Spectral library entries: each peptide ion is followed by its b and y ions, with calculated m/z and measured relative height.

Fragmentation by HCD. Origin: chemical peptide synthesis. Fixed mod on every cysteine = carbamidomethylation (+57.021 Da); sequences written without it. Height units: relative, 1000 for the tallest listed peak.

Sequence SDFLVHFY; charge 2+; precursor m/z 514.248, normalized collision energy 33
182.081: 240 y1; 203.066: 610 b2; 329.150: 240 y2; 350.135: 320 b3; 413.218: 60 y6++; 463.219: 60 b4; 466.208: 1000 y3; 565.277: 470 y4; 678.361: 440 y5; 699.346: 60 b6
825.429: 420 y6; 940.456: 60 y7

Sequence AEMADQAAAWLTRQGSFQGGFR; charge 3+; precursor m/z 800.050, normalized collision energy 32
175.119: 100 y1; 201.087: 650 b2; 332.127: 200 b3; 403.165: 60 b4; 436.230: 50 y4; 518.192: 40 b5; 564.289: 30 y5; 570.289: 50 y10++; 620.813: 150 y11++; 646.250: 20 b6
677.355: 160 y12++; 711.357: 50 y6; 717.287: 20 b7; 770.394: 280 y13++; 772.370: 20 b14++; 798.389: 30 y7; 805.913: 510 y14++; 841.432: 810 y15++; 855.411: 80 y8; 876.950: 880 y16++
940.979: 790 y17++; 983.469: 80 y9; 998.493: 1000 y18++; 1034.011: 930 y19++; 1099.532: 590 y20++; 1164.053: 20 y21++

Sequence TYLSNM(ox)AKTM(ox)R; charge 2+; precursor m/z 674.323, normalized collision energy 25
265.118: 750 b2; 485.726: 500 y8++; 542.268: 1000 y9++; 970.444: 500 y8

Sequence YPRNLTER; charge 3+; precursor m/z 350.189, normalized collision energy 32
175.119: 270 y1; 304.162: 90 y2; 394.722: 90 y6++; 405.209: 160 y3; 417.224: 20 b3; 443.249: 1000 y7++; 518.293: 30 y4; 531.267: 40 b4; 632.336: 180 y5

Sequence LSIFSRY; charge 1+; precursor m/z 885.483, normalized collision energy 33
201.123: 250 b2; 314.207: 340 b3; 338.182: 110 y2; 425.214: 180 y3; 461.276: 160 b4; 572.283: 180 y4; 685.367: 120 y5; 704.409: 1000 b6

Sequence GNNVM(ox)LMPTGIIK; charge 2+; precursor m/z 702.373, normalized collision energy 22
147.113: 100 y1; 172.072: 80 b2; 260.197: 170 y2; 286.115: 250 b3; 373.281: 20 y3; 385.183: 390 b4; 430.302: 40 y4; 510.285: 60 y9++; 531.350: 20 y5; 532.218: 160 b5
559.819: 130 y10++; 616.841: 230 y11++; 628.403: 1000 y6; 645.302: 180 b6; 673.862: 20 y12++; 759.443: 480 y7; 776.343: 290 b7; 872.527: 430 y8; 974.443: 20 b9; 1019.563: 960 y9
1118.631: 150 y10; 1144.549: 70 b11; 1232.674: 20 y11; 1257.633: 50 b12

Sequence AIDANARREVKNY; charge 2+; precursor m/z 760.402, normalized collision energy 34
182.081: 50 y1; 185.128: 150 b2; 296.124: 100 y2; 300.155: 220 b3; 371.193: 30 b4; 424.219: 100 y3; 434.741: 40 b8++; 499.262: 110 b9++; 518.288: 40 y8++; 523.287: 40 y4
548.797: 50 b10++; 575.310: 20 y9++; 610.828: 1000 y10++; 612.844: 310 b11++; 668.342: 70 y11++; 669.865: 120 b12++; 712.374: 40 b7; 724.884: 60 y12++; 808.431: 60 y6; 868.475: 40 b8
1096.586: 60 b10

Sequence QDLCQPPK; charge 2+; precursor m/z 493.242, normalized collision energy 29
147.113: 70 y1; 244.093: 100 b2; 244.166: 260 y2; 315.157: 30 y5++; 341.218: 1000 y3; 357.177: 90 b3; 371.699: 60 y6++; 469.277: 80 y4; 517.208: 30 b4; 629.308: 290 y5
742.392: 180 y6; 839.372: 20 b7; 857.419: 80 y7